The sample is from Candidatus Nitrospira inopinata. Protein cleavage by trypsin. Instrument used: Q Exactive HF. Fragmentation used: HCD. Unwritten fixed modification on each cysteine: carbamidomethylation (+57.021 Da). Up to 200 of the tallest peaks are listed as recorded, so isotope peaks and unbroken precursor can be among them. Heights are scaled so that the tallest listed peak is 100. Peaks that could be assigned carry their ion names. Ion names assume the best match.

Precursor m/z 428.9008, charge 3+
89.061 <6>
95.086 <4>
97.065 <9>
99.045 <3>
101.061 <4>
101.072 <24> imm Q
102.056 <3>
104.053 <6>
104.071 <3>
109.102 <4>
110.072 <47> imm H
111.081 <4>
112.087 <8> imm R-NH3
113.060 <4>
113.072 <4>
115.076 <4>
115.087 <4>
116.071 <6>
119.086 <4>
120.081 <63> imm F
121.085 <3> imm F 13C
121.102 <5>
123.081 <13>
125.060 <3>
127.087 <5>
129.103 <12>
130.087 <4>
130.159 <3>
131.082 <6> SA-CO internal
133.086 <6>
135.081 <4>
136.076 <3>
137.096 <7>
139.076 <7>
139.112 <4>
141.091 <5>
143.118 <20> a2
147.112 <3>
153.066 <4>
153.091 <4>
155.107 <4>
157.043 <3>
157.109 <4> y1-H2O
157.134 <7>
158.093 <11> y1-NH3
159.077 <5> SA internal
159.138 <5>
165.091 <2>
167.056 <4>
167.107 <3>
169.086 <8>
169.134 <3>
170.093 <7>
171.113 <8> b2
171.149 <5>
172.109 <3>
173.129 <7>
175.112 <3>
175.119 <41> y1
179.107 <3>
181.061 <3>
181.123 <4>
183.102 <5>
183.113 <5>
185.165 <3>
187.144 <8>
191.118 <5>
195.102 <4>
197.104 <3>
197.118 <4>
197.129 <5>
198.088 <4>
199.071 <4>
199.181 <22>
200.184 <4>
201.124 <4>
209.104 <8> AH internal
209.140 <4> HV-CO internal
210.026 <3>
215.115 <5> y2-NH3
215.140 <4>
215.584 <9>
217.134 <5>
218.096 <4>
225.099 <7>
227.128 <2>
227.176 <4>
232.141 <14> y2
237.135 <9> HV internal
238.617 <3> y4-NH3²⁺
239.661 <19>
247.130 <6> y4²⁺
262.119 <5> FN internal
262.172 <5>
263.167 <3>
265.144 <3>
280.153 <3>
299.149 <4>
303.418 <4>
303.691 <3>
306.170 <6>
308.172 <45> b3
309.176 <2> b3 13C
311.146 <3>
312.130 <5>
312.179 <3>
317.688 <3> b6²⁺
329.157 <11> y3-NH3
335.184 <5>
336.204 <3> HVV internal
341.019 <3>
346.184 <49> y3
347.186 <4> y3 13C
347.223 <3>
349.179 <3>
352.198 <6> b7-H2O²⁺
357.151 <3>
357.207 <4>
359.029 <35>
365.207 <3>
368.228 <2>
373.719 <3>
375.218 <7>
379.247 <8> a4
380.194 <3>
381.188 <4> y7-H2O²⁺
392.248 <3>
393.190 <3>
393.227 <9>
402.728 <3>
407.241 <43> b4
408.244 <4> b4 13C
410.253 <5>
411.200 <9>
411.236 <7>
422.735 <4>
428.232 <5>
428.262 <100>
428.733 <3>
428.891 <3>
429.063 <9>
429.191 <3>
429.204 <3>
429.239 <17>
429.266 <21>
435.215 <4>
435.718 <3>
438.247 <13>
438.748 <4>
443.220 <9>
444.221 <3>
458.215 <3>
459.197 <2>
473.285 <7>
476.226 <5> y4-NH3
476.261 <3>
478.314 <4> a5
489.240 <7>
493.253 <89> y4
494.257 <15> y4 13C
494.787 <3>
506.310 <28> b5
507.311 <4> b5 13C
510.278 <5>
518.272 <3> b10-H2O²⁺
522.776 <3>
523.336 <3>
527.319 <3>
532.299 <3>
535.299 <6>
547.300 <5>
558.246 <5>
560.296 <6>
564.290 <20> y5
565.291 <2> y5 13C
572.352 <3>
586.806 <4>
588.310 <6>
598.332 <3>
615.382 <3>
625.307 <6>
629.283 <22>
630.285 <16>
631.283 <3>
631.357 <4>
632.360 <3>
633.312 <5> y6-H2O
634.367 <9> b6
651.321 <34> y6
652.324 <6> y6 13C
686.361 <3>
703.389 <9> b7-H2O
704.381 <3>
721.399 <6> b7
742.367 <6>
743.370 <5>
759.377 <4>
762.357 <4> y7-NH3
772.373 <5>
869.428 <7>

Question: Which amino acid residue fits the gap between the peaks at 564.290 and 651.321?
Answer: The interval measures 87.031 and matches serine (S), residue mass 87.032.

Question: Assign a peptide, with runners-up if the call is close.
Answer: VAHVVQSAFNGR (confidence 99%)

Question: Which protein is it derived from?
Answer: fructose-bisphosphate aldolase (fbaB, A0A0S4KUF4), residues 235 to 246.

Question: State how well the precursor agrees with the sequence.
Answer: Compared with the calculated m/z (428.8984), the error amounts to +5.5 ppm.